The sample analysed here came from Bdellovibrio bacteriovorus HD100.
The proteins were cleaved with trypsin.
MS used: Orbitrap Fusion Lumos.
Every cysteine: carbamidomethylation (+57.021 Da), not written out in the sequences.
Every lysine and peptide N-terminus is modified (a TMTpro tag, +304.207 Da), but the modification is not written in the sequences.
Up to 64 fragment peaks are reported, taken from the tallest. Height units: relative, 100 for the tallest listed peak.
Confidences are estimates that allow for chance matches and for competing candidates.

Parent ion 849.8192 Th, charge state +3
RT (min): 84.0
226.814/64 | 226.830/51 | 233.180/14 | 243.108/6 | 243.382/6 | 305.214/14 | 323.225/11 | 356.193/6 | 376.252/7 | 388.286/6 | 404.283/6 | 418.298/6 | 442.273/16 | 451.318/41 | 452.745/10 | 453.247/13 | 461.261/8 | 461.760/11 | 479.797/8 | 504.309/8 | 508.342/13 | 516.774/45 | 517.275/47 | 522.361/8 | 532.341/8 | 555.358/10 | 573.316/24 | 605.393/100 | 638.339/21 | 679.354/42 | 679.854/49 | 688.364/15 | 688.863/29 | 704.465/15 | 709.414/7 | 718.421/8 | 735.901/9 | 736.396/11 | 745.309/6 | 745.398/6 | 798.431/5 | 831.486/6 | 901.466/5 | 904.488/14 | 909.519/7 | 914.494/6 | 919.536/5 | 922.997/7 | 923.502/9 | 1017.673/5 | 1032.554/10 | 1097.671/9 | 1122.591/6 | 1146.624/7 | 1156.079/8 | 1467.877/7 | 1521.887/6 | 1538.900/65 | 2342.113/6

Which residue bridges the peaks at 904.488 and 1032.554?
Spacing 128.066 -> glutamine (Q), residue mass 128.059.

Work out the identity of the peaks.
451.32  y1+ +K
508.34  y2+ +G
605.39  y3+ +P
704.47  y4+ +V
442.27  b1+ +H
555.36  b2+ +I
718.42  b3+ +Y
904.49  b5+ +AD
452.75  b5++
1032.55  b6+ +Q
516.77  b6++
573.32  b7++ +I
688.36  b9++ +ET
679.35  b9-H2O++
679.85  b9-NH3++
735.90  b10-H2O++
736.40  b10-NH3++
243.11  int NQ
356.19  int LNQ
305.21  tag ion
517.28  b6++ isotope

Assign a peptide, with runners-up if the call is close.
HIYADQIETLLNQVPGK (99%)

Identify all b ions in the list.
b1, b2, b3, b5, b6, b7 and b9.